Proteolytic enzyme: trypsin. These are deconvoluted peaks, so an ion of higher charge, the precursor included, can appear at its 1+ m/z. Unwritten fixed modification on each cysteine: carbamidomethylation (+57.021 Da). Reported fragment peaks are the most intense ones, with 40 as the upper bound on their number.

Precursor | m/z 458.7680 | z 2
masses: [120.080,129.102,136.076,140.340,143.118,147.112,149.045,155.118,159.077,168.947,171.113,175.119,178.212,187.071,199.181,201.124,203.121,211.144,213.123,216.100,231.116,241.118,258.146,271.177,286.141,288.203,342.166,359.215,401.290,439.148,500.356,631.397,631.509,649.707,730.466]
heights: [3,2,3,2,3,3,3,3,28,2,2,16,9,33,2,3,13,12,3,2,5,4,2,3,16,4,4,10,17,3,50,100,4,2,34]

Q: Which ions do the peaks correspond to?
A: 175.119 y1 | 288.203 y2 | 401.290 y3 | 500.356 y4 | 631.397 y5 | 730.466 y6 | 187.071 b2 | 286.141 b3 | 271.177 y2-NH3 | 159.077 a2 | 258.146 a3 | 143.118 int(AV-CO) | 171.113 int(AV) | 203.121 int(VM-CO) | 231.116 int(VM)

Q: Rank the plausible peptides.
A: DAVMVLLR (very high, 99%)

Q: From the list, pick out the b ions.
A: b2 and b3.

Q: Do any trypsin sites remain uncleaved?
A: None present.